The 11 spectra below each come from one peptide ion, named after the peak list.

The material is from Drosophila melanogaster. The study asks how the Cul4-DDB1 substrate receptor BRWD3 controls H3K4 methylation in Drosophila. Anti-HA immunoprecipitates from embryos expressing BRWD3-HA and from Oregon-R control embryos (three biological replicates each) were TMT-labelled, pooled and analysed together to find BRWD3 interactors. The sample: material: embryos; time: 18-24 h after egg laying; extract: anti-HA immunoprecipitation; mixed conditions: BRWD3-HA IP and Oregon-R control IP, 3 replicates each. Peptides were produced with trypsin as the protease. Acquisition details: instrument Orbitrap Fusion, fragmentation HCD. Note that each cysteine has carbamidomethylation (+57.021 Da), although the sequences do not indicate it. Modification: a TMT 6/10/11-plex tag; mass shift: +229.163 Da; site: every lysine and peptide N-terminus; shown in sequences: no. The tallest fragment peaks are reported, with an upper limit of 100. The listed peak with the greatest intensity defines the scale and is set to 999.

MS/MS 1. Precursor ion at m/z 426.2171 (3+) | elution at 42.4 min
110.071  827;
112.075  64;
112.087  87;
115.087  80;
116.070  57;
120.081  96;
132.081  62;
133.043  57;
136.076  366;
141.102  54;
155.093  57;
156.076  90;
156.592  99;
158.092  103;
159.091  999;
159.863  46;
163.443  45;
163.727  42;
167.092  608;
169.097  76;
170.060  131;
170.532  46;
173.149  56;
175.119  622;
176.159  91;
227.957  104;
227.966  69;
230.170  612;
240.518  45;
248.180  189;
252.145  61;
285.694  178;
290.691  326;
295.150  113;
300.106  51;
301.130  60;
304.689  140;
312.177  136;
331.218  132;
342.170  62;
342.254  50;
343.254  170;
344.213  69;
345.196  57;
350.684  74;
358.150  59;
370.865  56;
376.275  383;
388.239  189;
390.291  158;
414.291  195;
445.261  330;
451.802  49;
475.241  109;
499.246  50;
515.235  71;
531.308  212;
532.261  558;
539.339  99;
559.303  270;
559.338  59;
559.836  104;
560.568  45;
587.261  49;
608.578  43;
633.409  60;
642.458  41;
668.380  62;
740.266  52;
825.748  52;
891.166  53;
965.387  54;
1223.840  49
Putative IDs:
* TNNWGYHR [99%]
Monoisotopic mass: 1275.6312 Da
Cleavages seen: 7 of 7
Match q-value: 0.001
Protein match: Integrin alpha-PS2 (if, P12080)
Observed mass: 1275.629 Da
Peak labels: Imm-H = 110.071, Imm-R-NH3 = 112.087, Imm-Y = 136.076, y2 2+ = 156.592, y1-NH3 = 158.092, Imm-W = 159.091, y1 = 175.119, cleaved tag = 230.170, y2-NH3 = 295.150, internal NW = 301.130, y2 = 312.177, b1 = 331.218, internal NWG = 358.150, b2 = 445.261, y3 = 475.241, y4-NH3 = 515.235, a3 = 531.308, y4 = 532.261, b3 = 559.303

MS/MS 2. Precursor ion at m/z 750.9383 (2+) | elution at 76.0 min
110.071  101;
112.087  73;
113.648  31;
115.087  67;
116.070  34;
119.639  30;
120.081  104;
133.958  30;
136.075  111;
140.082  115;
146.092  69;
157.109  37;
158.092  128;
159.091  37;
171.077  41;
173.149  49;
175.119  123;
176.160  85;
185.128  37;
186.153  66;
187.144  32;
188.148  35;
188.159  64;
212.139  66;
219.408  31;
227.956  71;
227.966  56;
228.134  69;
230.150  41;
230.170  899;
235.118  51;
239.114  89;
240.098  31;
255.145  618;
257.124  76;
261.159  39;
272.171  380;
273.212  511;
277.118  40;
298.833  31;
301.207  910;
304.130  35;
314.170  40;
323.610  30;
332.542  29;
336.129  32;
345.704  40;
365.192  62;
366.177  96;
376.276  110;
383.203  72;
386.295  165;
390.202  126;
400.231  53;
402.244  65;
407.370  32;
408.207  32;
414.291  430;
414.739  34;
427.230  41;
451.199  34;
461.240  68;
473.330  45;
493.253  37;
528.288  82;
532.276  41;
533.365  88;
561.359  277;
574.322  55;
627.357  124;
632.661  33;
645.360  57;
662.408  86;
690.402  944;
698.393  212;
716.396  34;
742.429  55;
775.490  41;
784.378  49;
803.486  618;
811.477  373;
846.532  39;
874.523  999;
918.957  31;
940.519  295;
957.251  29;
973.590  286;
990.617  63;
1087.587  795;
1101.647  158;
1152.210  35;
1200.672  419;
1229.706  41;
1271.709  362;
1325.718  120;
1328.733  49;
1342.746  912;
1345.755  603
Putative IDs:
* AIFELAVQQPR [99%]
Monoisotopic mass: 1499.8663 Da
Cleavages seen: 10 of 10
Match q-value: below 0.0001
Protein match: Protein crooked neck (crn, P17886)
Observed mass: 1499.862 Da
Peak labels: Imm-R-NH3 = 112.087, Imm-F = 120.081, y1-H2O = 157.109, y1-NH3 = 158.092, y1 = 175.119, internal LA = 185.128, internal VQ = 228.134, cleaved tag = 230.170, y2-NH3 = 255.145, internal QQ = 257.124, internal IF = 261.159, y2 = 272.171, a1 = 273.212, internal FE = 277.118, b1 = 301.207, internal ELA = 314.170, y3-NH3 = 383.203, a2 = 386.295, internal IFE = 390.202, y3 = 400.231, b2 = 414.291, internal AVQQ = 427.230, internal FELA = 461.240, y4 = 528.288, a3 = 533.365, b3 = 561.359, y5 = 627.357, a4 = 662.408, b4 = 690.402, y6 = 698.393, prec-NH3 2+ = 742.429, a5 = 775.490, b5 = 803.486, y7 = 811.477, a6 = 846.532, b6 = 874.523, y8 = 940.519, b7 = 973.590, y9 = 1087.587, b8 = 1101.647, y10 = 1200.672, b9 = 1229.706

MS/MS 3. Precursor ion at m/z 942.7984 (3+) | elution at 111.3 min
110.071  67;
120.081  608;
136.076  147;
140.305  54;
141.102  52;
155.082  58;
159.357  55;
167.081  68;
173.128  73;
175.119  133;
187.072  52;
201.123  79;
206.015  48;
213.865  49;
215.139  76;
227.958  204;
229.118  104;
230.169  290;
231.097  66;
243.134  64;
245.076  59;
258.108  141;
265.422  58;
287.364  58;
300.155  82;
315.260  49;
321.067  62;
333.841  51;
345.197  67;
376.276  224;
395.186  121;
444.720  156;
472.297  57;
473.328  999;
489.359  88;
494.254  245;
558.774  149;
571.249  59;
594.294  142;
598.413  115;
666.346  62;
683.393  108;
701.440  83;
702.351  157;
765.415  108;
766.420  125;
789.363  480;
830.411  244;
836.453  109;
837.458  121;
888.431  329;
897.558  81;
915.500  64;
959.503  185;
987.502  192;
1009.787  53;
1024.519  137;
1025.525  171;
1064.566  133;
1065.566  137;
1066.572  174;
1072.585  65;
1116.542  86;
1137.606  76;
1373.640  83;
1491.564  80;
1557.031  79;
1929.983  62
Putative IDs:
* DTPMDVVEAADVIFCCVSDPK [90%]
Monoisotopic mass: 2825.3691 Da
Cleavages seen: 8 of 20
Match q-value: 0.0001
Protein match: Cytokine-like nuclear factor N-PAC (Ndf, Q8T079)
Observed mass: 2825.373 Da
Peak labels: Imm-F = 120.081, cleaved tag = 230.169, internal AAD = 258.108, internal VEA = 300.155, b1 = 345.197, y1 = 376.276, y2 = 473.328, b5 = 789.363, b6 = 888.431, a7 = 959.503, b7 = 987.502, b8 = 1116.542, b11 = 1373.640

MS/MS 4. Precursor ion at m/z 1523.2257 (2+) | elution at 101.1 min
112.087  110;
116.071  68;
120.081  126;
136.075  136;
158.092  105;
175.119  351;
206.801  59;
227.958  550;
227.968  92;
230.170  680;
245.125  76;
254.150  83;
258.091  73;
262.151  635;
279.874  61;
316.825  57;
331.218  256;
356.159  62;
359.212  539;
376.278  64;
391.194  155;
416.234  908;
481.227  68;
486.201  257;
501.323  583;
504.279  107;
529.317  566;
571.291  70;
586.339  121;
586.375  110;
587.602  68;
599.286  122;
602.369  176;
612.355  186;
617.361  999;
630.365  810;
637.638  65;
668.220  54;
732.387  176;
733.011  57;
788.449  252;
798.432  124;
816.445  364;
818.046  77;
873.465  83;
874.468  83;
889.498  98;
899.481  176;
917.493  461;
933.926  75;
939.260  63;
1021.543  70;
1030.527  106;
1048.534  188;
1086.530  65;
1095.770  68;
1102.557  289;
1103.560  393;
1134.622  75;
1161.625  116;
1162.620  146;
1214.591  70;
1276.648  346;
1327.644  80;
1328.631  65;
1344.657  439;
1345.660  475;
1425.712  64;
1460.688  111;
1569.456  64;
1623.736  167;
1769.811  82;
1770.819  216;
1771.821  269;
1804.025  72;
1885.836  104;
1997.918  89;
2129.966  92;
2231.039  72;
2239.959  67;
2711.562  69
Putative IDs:
* EGITWTMIDFYDNQPCIDLIESR [99%]
Monoisotopic mass: 3044.4462 Da
Cleavages seen: 17 of 22
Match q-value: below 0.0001
Observed mass: 3044.437 Da
Peak labels: Imm-R-NH3 = 112.087, Imm-F = 120.081, Imm-Y = 136.075, y1-NH3 = 158.092, y1 = 175.119, cleaved tag = 230.170, y2-NH3 = 245.125, internal PC = 258.091, y2 = 262.151, a1 = 331.218, b1 = 359.212, y3 = 391.194, b2 = 416.234, internal PCID = 486.201, a3 = 501.323, y4 = 504.279, b3 = 529.317, internal PCIDL = 599.286, a4 = 602.369, b4-H2O = 612.355, y5 = 617.361, b4 = 630.365, y6 = 732.387, a5 = 788.449, b5-H2O = 798.432, b5 = 816.445, a6 = 889.498, b6-H2O = 899.481, b6 = 917.493, y15-H2O 2+ = 933.926, b7-H2O = 1030.527, b7 = 1048.534, y9 = 1102.557, y9 M+1 = 1103.560, b8 = 1161.625, b8 M+1 = 1162.620, b9 = 1276.648, y11 = 1344.657, y11 M+1 = 1345.660, y14 = 1769.811, y16 = 1997.918

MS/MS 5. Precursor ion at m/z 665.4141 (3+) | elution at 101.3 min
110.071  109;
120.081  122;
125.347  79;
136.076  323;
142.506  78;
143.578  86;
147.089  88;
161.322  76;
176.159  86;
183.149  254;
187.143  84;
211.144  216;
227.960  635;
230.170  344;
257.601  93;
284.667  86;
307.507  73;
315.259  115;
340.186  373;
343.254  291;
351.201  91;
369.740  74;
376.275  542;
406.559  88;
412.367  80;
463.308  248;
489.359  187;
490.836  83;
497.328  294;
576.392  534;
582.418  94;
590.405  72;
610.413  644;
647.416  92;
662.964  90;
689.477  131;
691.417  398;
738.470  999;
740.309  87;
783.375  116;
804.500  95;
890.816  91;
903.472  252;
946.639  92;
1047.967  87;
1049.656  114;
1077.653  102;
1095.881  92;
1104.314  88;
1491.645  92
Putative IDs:
* LPGIQPLEILDSIK [99%]
Monoisotopic mass: 1993.2229 Da
Cleavages seen: 10 of 13
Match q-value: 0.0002
Protein match: E1 ubiquitin-activating enzyme (Uba1, Q8T0L3)
Observed mass: 1993.220 Da
Peak labels: internal PL-CO = 183.149, internal PL = 211.144, cleaved tag = 230.170, a1 = 315.259, internal PLE = 340.186, b1 = 343.254, y1 = 376.275, y2 = 489.359, b3 = 497.328, y3 = 576.392, a4 = 582.418, b4 = 610.413, y4 = 691.417, b5 = 738.470, y5 = 804.500, a8 = 1049.656, b8 = 1077.653

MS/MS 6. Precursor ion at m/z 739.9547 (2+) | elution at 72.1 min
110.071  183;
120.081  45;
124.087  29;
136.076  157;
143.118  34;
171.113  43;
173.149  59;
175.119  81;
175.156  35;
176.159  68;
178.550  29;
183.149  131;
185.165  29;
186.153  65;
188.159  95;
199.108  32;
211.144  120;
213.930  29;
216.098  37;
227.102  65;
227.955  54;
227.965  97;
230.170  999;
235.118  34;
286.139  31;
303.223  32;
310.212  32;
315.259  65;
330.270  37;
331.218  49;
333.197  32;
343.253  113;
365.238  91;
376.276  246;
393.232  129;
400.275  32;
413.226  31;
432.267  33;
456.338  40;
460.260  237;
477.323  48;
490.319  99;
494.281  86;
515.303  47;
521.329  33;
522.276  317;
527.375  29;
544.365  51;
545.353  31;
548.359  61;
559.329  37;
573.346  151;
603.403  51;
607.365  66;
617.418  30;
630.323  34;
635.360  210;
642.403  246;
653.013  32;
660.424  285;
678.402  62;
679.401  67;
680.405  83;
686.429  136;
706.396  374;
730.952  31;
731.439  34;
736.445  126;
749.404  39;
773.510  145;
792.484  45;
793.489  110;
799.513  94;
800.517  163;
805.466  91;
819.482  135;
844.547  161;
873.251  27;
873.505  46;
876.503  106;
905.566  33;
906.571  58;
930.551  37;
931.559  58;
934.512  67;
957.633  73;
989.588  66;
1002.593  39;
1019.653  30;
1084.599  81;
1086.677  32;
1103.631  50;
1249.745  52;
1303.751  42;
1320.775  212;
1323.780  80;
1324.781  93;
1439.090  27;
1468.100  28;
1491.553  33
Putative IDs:
* YELAIGLNK [99%]
Monoisotopic mass: 1477.8910 Da
Cleavages seen: 8 of 8
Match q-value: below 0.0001
Protein match: Large ribosomal subunit protein eL36 (RpL36, P49630)
Observed mass: 1477.895 Da
Peak labels: Imm-Y = 136.076, cleaved tag = 230.170, a1 = 365.238, y1 = 376.276, b1 = 393.232, y2 = 490.319, a2 = 494.281, b2 = 522.276, y3 = 603.403, a3 = 607.365, b3 = 635.360, y4 = 660.424, a4 = 678.402, b4 = 706.396, prec-H2O 2+ = 730.952, prec-NH3 2+ = 731.439, y5 = 773.510, b5 = 819.482, y6 = 844.547, b6 = 876.503, y7 = 957.633, b7 = 989.588, y8 = 1086.677, b8 = 1103.631

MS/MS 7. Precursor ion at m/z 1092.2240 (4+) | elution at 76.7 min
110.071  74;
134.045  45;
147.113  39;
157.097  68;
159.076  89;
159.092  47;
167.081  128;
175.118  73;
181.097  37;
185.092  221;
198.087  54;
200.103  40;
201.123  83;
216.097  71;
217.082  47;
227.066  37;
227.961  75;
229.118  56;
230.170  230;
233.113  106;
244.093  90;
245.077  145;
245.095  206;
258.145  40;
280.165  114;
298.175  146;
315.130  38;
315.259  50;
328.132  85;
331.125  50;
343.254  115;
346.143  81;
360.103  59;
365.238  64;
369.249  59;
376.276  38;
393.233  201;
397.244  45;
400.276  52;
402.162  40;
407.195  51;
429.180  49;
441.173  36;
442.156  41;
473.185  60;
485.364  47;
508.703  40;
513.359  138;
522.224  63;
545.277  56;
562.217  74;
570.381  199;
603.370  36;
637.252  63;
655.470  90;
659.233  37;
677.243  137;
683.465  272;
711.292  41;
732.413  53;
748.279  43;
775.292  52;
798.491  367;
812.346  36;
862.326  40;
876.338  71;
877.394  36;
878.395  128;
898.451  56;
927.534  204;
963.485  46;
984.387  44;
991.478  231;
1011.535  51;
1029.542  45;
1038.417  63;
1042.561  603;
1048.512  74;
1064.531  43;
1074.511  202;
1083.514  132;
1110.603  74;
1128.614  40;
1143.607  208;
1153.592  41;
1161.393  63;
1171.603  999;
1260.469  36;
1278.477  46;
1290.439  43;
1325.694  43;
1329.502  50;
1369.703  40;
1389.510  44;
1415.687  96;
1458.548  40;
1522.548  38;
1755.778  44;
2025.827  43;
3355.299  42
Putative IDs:
* LGLGIDEDEPM[Oxidation]TTDDAQSAGDAPSLVEDTEDASHM[Oxidation]EEVD [90%]
Monoisotopic mass: 4364.8635 Da
Cleavages seen: 16 of 38
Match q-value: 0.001
Protein match: Heat shock protein 83 (Hsp83, P02828)
Observed mass: 4364.867 Da
Peak labels: Imm-H = 110.071, y1 = 134.045, internal SAG-H2O = 198.087, internal SAG = 216.097, cleaved tag = 230.170, y2 = 233.113, internal AGD = 244.093, internal PSL-H2O = 280.165, internal PSL = 298.175, internal DAQ = 315.130, a1 = 315.259, internal PM[Oxidation]T-H2O = 328.132, internal SAGD = 331.125, b1 = 343.254, internal PM[Oxidation]T = 346.143, internal DED = 360.103, internal PSLV = 397.244, b2 = 400.276, internal DAQS = 402.162, y4-H2O = 473.185, a3 = 485.364, b3 = 513.359, internal PM[Oxidation]TTD = 562.217, b4 = 570.381, a5 = 655.470, internal PM[Oxidation]TTDD = 677.243, b5 = 683.465, y6-CH4SO = 711.292, y6 = 775.292, b6 = 798.491, y7 = 862.326, b7 = 927.534, y9-CH4SO = 984.387, b8 = 1042.561, a9 = 1143.607, b9-H2O = 1153.592, b9 = 1171.603, y11-H2O = 1260.469, y11 = 1278.477, y12-CH4SO = 1329.502, b11 = 1415.687, y13-CH4SO = 1458.548, y13 = 1522.548

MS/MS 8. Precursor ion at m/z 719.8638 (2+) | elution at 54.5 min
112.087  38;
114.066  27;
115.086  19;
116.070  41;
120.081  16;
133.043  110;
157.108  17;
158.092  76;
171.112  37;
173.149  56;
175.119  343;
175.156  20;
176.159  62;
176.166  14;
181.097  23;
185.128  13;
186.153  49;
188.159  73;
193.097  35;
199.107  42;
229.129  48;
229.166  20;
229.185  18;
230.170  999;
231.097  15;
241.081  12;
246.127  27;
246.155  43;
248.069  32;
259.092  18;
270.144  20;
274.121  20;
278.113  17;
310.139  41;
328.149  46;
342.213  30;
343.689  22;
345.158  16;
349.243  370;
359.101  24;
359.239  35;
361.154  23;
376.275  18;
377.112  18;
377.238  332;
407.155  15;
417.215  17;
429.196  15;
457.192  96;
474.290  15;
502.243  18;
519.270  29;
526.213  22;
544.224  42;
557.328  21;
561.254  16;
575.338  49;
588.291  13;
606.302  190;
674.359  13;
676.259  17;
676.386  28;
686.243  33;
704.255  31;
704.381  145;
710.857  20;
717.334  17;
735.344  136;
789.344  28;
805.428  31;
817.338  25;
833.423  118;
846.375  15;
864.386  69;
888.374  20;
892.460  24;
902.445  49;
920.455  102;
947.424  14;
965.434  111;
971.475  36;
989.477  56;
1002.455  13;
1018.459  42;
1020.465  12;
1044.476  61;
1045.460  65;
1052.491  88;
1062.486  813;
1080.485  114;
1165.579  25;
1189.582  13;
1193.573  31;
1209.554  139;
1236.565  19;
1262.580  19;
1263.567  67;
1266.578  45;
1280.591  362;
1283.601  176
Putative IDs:
* FPTEESCLAR [99%]
Monoisotopic mass: 1437.7125 Da
Cleavages seen: 9 of 9
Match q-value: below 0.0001
Protein match: Papilin (Ppn, Q868Z9)
Observed mass: 1437.713 Da
Peak labels: Imm-R-NH3 = 112.087, Imm-F = 120.081, Imm-C(cam) = 133.043, y1-H2O = 157.108, y1-NH3 = 158.092, internal PT-CO = 171.112, y1 = 175.119, internal PT-H2O = 181.097, internal LA = 185.128, internal PT = 199.107, y2-NH3 = 229.129, cleaved tag = 230.170, internal TE = 231.097, internal EE-H2O = 241.081, internal CL-CO = 246.127, y2 = 246.155, internal SC = 248.069, internal EE = 259.092, internal CL = 274.121, internal PTE-H2O = 310.139, internal PTE = 328.149, y3-NH3 = 342.213, internal CLA = 345.158, a1 = 349.243, internal ESC-H2O = 359.101, y3 = 359.239, internal SCL = 361.154, internal ESC = 377.112, b1 = 377.238, internal PTEE = 457.192, b2 = 474.290, y4-NH3 = 502.243, y4 = 519.270, internal PTEES = 544.224, b3-H2O = 557.328, b3 = 575.338, y5-H2O = 588.291, y5 = 606.302, a4 = 676.386, internal PTEESC = 704.255, b4 = 704.381, prec-H2O 2+ = 710.857, y6-H2O = 717.334, y6 = 735.344, a5 = 805.428, b5 = 833.423, y7-H2O = 846.375, y7 = 864.386, a6 = 892.460, b6-H2O = 902.445, b6 = 920.455, y8-H2O = 947.424, y8 = 965.434, y9-H2O = 1044.476, y9-NH3 = 1045.460, a7 = 1052.491, y9 = 1062.486, b7 = 1080.485, a8 = 1165.579, b8 = 1193.573

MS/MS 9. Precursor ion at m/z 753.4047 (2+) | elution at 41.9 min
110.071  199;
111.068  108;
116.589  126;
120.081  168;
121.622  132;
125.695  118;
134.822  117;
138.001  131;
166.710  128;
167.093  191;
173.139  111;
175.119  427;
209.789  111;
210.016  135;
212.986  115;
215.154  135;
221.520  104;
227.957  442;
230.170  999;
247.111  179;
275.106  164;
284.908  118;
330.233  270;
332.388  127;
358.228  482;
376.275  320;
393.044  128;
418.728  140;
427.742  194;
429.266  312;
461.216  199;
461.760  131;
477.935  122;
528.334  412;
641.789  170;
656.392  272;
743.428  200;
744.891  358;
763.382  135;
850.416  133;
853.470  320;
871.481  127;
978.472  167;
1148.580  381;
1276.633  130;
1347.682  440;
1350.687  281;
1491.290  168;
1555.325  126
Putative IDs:
* QAVQSAGANFQR [99%]
Monoisotopic mass: 1504.7949 Da
Cleavages seen: 7 of 11
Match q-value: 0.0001
Observed mass: 1504.795 Da
Peak labels: Imm-F = 120.081, y1 = 175.119, cleaved tag = 230.170, a1 = 330.233, b1 = 358.228, b2 = 429.266, internal ANFQ = 461.216, b3 = 528.334, b4 = 656.392, b5 = 743.428, prec-NH3 2+ = 744.891, y7 = 763.382, y8 = 850.416, b7-H2O = 853.470, b7 = 871.481, y9 = 978.472, y11 = 1148.580

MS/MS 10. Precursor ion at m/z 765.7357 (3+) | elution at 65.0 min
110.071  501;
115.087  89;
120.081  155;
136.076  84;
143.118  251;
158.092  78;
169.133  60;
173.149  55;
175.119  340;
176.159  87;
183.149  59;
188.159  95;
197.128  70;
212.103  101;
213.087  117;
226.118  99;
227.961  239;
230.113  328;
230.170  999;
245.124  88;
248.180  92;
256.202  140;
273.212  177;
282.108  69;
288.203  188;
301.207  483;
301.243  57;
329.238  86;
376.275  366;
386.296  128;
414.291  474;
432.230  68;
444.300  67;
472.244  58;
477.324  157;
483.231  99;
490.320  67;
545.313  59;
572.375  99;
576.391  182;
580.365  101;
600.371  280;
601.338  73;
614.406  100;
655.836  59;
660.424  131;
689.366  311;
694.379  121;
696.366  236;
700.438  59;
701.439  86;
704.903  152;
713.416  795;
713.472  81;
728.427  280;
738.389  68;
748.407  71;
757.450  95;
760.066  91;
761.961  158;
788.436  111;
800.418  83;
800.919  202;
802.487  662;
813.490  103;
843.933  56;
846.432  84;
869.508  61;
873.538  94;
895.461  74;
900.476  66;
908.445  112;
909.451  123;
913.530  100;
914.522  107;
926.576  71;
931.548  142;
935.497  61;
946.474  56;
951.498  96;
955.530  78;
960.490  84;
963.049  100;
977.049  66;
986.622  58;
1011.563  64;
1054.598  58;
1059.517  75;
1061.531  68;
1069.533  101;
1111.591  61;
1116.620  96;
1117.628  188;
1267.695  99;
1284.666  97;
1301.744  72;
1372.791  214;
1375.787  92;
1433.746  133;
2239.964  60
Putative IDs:
* FESNRPVSLQPDSISFSR [90%]
Monoisotopic mass: 2294.1858 Da
Cleavages seen: 7 of 17
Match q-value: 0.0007
Protein match: Karst, isoform E (kst, A8JNJ6)
Observed mass: 2294.185 Da
Peak labels: Imm-F = 120.081, y1-NH3 = 158.092, y1 = 175.119, cleaved tag = 230.170, y2-NH3 = 245.124, b5 2+ = 432.230, b6-NH3 2+ = 472.244, b10 2+ = 694.379, y6 = 696.366, prec-NH3 3+ = 760.066, b12 2+ = 800.418, b13 2+ = 843.933, b5-NH3 = 846.432, y16 2+ = 895.461, b14 2+ = 900.476, y8 = 908.445, y8 M+1 = 909.451

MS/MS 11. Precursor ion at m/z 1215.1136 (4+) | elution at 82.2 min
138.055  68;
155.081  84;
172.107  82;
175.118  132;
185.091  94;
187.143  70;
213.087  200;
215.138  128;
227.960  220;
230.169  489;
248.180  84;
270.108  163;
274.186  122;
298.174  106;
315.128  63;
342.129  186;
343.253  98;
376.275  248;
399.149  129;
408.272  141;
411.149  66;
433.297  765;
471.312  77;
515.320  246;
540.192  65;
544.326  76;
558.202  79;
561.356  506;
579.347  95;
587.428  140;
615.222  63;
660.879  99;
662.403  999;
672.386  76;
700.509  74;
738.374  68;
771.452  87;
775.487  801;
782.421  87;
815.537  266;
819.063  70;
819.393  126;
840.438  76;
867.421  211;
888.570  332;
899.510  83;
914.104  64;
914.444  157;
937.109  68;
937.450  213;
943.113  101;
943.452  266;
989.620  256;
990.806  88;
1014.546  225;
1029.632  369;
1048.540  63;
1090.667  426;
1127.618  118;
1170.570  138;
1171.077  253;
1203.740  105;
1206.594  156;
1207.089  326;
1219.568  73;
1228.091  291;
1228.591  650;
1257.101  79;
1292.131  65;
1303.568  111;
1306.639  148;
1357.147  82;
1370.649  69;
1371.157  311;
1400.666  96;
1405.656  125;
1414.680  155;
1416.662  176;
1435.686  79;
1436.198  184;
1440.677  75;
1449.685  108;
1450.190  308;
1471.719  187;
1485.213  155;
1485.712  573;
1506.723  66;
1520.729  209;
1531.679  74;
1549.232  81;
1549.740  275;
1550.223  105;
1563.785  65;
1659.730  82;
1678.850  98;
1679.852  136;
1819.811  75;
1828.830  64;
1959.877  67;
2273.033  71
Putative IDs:
* KIDVDQYNEDNFREDDGVESAAAGPDESEITTLLTQGK [99%]
Monoisotopic mass: 4856.4084 Da
Cleavages seen: 26 of 37
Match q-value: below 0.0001
Protein match: Actin-related protein 2/3 complex subunit 5 (Arpc5, Q9VQD8)
Observed mass: 4856.425 Da
Peak labels: internal GP = 155.081, internal PD-CO = 185.091, internal IT-CO = 187.143, internal PD = 213.087, internal IT = 215.138, cleaved tag = 230.169, internal GPD = 270.108, internal PDE = 342.129, y1 = 376.275, internal GPDE = 399.149, b3 2+ = 408.272, y2 = 433.297, b5 2+ = 515.320, y3-NH3 = 544.326, internal PDESE = 558.202, y3 = 561.356, b6 2+ = 579.347, b1 = 587.428, b7 2+ = 660.879, y4 = 662.403, b2 = 700.509, y5 = 775.487, b9 2+ = 782.421, b3 = 815.537, b16 3+ = 819.063, b16 3+ M+1 = 819.393, y6 = 888.570, b19 3+ = 914.104, b19 3+ M+1 = 914.444, b20 3+ = 943.113, b20 3+ M+1 = 943.452, y7 = 989.620, b5 = 1029.632, b13 2+ = 1048.540, y8 = 1090.667, b15 2+ = 1170.570, b15 2+ M+1 = 1171.077, y9 = 1203.740, b16-NH3 2+ = 1219.568, b16 2+ = 1228.091, b16 2+ M+1 = 1228.591, b19 2+ = 1370.649, b20-NH3 2+ = 1405.656, b21-H2O 2+ = 1440.677, b21 2+ = 1449.685, b21 2+ M+1 = 1450.190, b22 2+ = 1485.213, b23 2+ = 1520.729, b24 2+ = 1549.232, b24 2+ M+1 = 1549.740, b10 = 1678.850, b10 M+1 = 1679.852